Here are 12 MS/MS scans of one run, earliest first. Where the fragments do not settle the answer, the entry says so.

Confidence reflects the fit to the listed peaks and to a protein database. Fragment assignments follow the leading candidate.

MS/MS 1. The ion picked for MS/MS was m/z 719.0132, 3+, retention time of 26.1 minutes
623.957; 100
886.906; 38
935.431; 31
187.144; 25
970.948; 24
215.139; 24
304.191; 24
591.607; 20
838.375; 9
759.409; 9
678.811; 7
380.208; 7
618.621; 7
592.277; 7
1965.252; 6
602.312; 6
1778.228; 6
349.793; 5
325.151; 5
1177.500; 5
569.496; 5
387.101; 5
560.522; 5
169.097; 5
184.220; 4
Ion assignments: 169.097 (int(AP)), 187.144 (a2+), 215.139 (b2+), 380.208 (y6++), 623.957 (y17+++), 759.409 (y6+), 838.375 (y15++), 886.906 (y16++), 935.431 (y17++), 970.948 (y18++)
Proposed peptide: TLAPPSSPETDGQN(deam)TTERPR
Reliability: strong

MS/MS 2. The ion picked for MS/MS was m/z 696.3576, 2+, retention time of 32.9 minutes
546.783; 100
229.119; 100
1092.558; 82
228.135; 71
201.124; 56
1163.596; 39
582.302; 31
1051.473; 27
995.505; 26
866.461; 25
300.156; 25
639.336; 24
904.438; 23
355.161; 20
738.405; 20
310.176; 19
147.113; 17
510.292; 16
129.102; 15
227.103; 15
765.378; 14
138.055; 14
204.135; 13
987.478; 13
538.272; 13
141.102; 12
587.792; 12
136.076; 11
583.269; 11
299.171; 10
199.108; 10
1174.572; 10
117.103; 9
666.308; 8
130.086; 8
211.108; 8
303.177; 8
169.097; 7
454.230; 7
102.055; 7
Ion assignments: 102.055 (imm. E), 129.102 (y1-H2O+), 130.086 (y1-NH3+), 136.076 (imm. Y), 141.102 (int(AP-CO)), 147.113 (y1+), 169.097 (int(AP)), 199.108 (int(PE-CO)), 201.124 (a2+), 211.108 (b2-H2O+), 227.103 (int(PE)), 228.135 (int(QV)), 229.119 (b2+), 300.156 (b3+), 310.176 (y2+), 355.161 (int(PEQ)), 454.230 (int(PEQV)), 510.292 (y4+), 538.272 (y9-NH3++), 546.783 (y9++), 582.302 (y10++), 583.269 (int(PEQVE)), 639.336 (y5+), 738.405 (y6+), 866.461 (y7+), 995.505 (y8+), 1092.558 (y9+), 1163.596 (y10+)
Proposed peptide: VQ(deam)APEQVETVYK
Reliability: strong
Lower-ranked matches: VQAPEQVETVYK isolated at M+1 [very weak]

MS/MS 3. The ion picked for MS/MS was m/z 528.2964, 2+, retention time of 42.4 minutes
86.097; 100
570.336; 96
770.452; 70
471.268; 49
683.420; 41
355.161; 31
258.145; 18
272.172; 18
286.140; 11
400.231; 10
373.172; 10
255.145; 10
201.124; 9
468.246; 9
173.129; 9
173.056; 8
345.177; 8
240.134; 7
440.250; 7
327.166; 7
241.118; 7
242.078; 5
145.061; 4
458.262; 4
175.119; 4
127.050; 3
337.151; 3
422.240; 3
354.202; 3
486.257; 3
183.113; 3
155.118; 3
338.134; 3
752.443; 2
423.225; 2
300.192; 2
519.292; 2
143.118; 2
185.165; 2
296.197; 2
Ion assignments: 86.097 (imm. L/I), 145.061 (a2+), 173.056 (b2+), 173.129 (int(LS-CO)), 175.119 (y1+), 183.113 (int(LS-H2O)), 201.124 (int(LS)), 255.145 (y2-NH3+), 258.145 (a3+), 272.172 (y2+), 286.140 (b3+), 300.192 (int(SIV)), 345.177 (a4+), 355.161 (b4-H2O+), 373.172 (b4+), 400.231 (y3+), 458.262 (a5+), 468.246 (b5-H2O+), 471.268 (y4+), 486.257 (b5+), 519.292 (parent-H2O++), 570.336 (y5+), 683.420 (y6+), 752.443 (y7-H2O+), 770.452 (y7+)
Proposed peptide: N(deam)GLSIVAQPR
Reliability: very strong

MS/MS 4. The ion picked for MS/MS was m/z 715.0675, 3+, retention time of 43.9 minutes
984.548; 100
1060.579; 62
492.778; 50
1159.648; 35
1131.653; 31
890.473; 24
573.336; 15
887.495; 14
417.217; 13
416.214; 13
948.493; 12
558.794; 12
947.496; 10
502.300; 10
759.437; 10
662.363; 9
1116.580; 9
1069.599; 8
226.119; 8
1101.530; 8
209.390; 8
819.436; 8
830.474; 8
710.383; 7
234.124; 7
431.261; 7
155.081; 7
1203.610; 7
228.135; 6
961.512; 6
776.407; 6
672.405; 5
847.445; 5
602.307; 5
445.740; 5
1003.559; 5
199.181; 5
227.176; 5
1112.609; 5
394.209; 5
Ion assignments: 155.081 (int(PG)), 226.119 (int(PGA)), 228.135 (int(VQ)), 431.261 (y4+), 445.740 (b8++), 492.778 (y11++), 502.300 (y5+), 573.336 (y6+), 672.405 (y7+), 759.437 (y8+), 819.436 (b7+), 830.474 (y9+), 887.495 (y10+), 890.473 (b8+), 984.548 (y11+), 1003.559 (b9+), 1060.579 (b10+), 1131.653 (a11+), 1159.648 (b11+)
Proposed peptide: GLRETYVALGVPGASVAAGVQK
Reliability: very strong

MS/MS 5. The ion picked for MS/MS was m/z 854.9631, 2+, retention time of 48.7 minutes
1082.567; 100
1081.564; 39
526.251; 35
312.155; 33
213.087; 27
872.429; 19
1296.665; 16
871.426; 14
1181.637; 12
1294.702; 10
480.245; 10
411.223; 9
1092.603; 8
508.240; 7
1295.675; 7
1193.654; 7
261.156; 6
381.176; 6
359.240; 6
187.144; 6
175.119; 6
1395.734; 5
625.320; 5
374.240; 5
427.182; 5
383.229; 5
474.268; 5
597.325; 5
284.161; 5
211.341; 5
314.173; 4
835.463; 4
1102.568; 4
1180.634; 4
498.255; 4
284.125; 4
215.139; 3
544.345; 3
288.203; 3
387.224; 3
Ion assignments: 261.156 (y2+), 374.240 (y3+), 498.255 (b5-H2O+), 544.345 (y5+), 597.325 (y11++), 835.463 (y7+), 1092.603 (y10+), 1193.654 (y11+), 1294.702 (y12+)
Proposed peptide: LN(deam)SVTTGSIYQAVINK
Reliability: moderate

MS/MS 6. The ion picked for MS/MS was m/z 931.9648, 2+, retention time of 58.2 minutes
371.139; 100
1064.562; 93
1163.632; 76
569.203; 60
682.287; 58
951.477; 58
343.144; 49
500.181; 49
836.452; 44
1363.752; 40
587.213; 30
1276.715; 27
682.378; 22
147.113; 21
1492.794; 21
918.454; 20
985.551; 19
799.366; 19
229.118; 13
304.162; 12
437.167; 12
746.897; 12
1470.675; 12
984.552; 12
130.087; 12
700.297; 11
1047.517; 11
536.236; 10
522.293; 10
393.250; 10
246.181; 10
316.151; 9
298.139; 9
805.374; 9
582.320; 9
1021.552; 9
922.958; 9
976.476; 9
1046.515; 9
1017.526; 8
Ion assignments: 130.087 (y1-NH3+), 147.113 (y1+), 229.118 (int(VE)), 246.181 (y2+), 298.139 (int(VES-H2O)), 316.151 (int(VES)), 343.144 (a4+), 371.139 (b4+), 393.250 (y3+), 500.181 (b5+), 522.293 (y4+), 569.203 (b6-H2O+), 582.320 (y10++), 587.213 (b6+), 682.287 (b7-H2O+), 682.378 (y12++), 700.297 (b7+), 746.897 (y13++), 799.366 (b8+), 836.452 (y7+), 922.958 (parent-H2O++), 951.477 (y8+), 1064.562 (y9+), 1163.632 (y10+), 1276.715 (y11+), 1363.752 (y12+), 1470.675 (b14+), 1492.794 (y13+)
Proposed peptide: C(pyrocam)GAVESLVIDGKEEFVK
Reliability: moderate

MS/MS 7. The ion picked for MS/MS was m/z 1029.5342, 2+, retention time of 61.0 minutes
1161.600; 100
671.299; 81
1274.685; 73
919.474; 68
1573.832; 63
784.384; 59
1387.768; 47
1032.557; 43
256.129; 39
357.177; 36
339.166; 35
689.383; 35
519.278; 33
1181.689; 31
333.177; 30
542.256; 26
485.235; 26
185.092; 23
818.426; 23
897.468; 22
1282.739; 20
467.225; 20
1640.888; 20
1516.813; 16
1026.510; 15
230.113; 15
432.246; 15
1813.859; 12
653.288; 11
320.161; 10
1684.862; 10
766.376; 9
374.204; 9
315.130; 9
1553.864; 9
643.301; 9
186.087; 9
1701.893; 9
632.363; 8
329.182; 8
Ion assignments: 185.092 (b2+), 186.087 (int(QG)), 230.113 (int(TQ)), 256.129 (b3+), 315.130 (int(QGE)), 329.182 (a4+), 333.177 (y3+), 339.166 (b4-H2O+), 357.177 (b4+), 432.246 (y4+), 467.225 (b5-H2O+), 485.235 (b5+), 519.278 (y5+), 542.256 (b6+), 632.363 (y6+), 643.301 (a7+), 653.288 (b7-H2O+), 671.299 (b7+), 689.383 (y7+), 766.376 (b8-H2O+), 784.384 (b8+), 818.426 (y8+), 897.468 (b9+), 919.474 (y9+), 1026.510 (b10+), 1032.557 (y10+), 1161.600 (y11+), 1274.685 (y12+), 1387.768 (y13+), 1516.813 (y14+), 1573.832 (y15+), 1684.862 (y16-NH3+), 1701.893 (y16+)
Proposed peptide: (+26)-TGATQGELIEITEGLSVGEK
Reliability: moderate

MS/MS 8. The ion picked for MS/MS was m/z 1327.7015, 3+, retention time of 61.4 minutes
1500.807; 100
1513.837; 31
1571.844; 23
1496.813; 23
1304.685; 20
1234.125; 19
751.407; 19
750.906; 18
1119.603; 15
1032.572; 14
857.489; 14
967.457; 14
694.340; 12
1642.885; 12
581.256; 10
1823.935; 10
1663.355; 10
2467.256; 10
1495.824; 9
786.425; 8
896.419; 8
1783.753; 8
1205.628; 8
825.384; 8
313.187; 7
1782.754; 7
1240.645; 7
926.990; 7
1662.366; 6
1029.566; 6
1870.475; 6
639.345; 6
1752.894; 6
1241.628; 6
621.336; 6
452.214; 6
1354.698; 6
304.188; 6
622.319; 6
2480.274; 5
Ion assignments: 313.187 (b3+), 452.214 (int(PPQE)), 581.256 (int(PPQEE)), 639.345 (b7-H2O+), 694.340 (int(PPQEEL)), 750.906 (y14++), 751.407 (y14++ M+1), 786.425 (y15++), 1032.572 (y9+), 1119.603 (y10+), 1234.125 (y23++), 1240.645 (b24++), 1304.685 (y12+), 1495.824 (b15-H2O+), 1496.813 (b15-NH3+), 1500.807 (y14+), 1513.837 (b15+), 1571.844 (y15+), 1642.885 (y16+), 1662.366 (y31++), 2467.256 (y23+), 2480.274 (b24+)
Proposed peptide: QLAATTAPVVDHPLVPPQEELMAAPVGQSPFSQLAEIK isolated at M+1
Reliability: weak

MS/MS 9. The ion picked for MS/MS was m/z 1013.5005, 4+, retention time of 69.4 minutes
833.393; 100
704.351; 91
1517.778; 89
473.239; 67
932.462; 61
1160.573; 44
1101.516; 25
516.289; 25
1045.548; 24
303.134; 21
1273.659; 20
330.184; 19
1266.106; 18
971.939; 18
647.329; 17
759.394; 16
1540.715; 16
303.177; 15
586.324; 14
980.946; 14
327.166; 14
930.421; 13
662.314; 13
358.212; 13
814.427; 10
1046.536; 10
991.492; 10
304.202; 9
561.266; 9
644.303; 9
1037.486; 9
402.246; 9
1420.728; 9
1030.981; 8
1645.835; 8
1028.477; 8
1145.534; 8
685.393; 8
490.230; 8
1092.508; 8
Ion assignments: 303.177 (y2+), 327.166 (int(PTQ)), 330.184 (b3+), 358.212 (int(PFL)), 402.246 (y3+), 473.239 (int(PFLD)), 490.230 (int(PTQY)), 516.289 (y4+), 561.266 (int(PTQYA)), 586.324 (int(PFLDL)), 647.329 (y5+), 662.314 (int(PTQYAT)), 685.393 (int(PFLDLV)), 704.351 (y6+), 759.394 (y13++), 833.393 (y7+), 932.462 (y8+), 991.492 (b9+), 1030.981 (b19++), 1045.548 (y9+), 1145.534 (b21++), 1160.573 (y10+), 1266.106 (b23++), 1273.659 (y11+), 1420.728 (y12+), 1517.778 (y13+), 1645.835 (y14+)
Proposed peptide: MVVPTQYATPAADRGNC(cam)DLQTLQPFLDLVEGMNVQR isolated at M+3
Reliability: strong

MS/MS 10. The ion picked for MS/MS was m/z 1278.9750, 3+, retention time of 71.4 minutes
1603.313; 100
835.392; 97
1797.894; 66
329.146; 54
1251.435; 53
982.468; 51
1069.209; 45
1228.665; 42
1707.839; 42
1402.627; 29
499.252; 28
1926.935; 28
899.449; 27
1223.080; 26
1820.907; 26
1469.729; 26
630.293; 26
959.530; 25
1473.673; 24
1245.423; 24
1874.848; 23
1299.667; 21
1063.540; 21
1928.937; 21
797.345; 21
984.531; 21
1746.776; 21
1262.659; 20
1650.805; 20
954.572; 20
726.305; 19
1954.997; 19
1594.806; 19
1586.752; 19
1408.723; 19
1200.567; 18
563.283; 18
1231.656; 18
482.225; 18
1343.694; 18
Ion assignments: 329.146 (b3+), 482.225 (b5-NH3+), 499.252 (b5+), 630.293 (b6+), 899.449 (y15++), 954.572 (y8+), 1469.729 (y26++), 1594.806 (y29-NH3++), 1603.313 (y29++), 1650.805 (b31-H2O++), 1797.894 (y15+), 1926.935 (y16+)
Proposed peptide: NN(deam)VIGMPGIN(deam)NSVAEVVVVEPHSFDEMPQVIQTLR
Reliability: very weak
Lower-ranked matches: NN(deam)VIGMPGINN(deam)SVAEVVVVEPHSFDEMPQVIQTLR [very weak]; N(deam)NVIGMPGIN(deam)NSVAEVVVVEPHSFDEMPQVIQTLR [very weak]; N(deam)NVIGMPGINN(deam)SVAEVVVVEPHSFDEMPQVIQTLR [very weak]

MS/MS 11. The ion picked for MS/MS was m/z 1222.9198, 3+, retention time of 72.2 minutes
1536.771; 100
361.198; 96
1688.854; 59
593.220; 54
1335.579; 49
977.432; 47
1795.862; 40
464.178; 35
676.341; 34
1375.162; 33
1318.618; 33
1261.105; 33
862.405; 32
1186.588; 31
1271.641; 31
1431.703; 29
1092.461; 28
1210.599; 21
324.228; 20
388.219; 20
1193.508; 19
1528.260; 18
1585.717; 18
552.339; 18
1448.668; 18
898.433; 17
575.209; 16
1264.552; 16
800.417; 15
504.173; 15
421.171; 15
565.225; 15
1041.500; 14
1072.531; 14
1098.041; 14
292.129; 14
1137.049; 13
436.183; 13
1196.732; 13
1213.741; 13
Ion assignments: 292.129 (int(YGA)), 324.228 (int(PIL)), 361.198 (y2+), 421.171 (int(YGAE)), 436.183 (a5+), 464.178 (b5+), 552.339 (int(PILLD)), 565.225 (a6+), 575.209 (b6-H2O+), 593.220 (b6+), 676.341 (y5+), 862.405 (y7+), 898.433 (y16++), 977.432 (y8+), 1041.500 (y19++), 1092.461 (y9+), 1098.041 (y20++), 1193.508 (y10+), 1261.105 (y22++), 1264.552 (y11+), 1318.618 (y23++), 1335.579 (y12+), 1375.162 (y24++), 1431.703 (y25++), 1448.668 (y13+), 1528.260 (y27-NH3++), 1536.771 (y27++), 1585.717 (y14+), 1795.862 (y16+)
Proposed peptide: GDYGAEPILLDYYLTNAPLHIAATN(deam)DADLSDWR isolated at M+2
Reliability: strong

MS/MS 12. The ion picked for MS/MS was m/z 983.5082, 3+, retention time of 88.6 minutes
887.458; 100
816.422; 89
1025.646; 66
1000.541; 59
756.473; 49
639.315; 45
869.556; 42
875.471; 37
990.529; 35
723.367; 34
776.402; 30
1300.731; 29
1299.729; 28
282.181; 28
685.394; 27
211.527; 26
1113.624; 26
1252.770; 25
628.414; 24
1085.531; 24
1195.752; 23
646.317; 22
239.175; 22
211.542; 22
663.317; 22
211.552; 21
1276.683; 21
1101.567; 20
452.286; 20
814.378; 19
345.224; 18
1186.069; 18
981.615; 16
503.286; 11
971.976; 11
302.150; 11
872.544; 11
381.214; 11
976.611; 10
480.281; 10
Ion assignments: 239.175 (b2+), 503.286 (b4+), 646.317 (y5+), 663.317 (b5+), 776.402 (b6+), 816.422 (y7+), 875.471 (b7+), 887.458 (y8+), 1000.541 (y9+), 1113.624 (y10+), 1276.683 (y11+)
Proposed peptide: (+26)-IVTYC(cam)LVAGGTGPLDEYLIAGIDEINR
Reliability: very weak

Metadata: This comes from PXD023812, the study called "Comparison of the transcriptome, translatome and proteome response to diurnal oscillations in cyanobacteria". This one is from Synechocystis sp. PCC 6803 substr. GT-I. Bead-beating lysis in 8 M urea/TEAB, DTT/CAA reduction-alkylation, Lys-C then trypsin digestion, C18 Sep-Pak cleanup; nanoLC on 50 cm C18 column, 90 min gradient, Q Exactive HF data-dependent Top 8 acquisition. Proteins were subjected to digestion with trypsin. Instrument and fragmentation method: Q Exactive HF, HCD.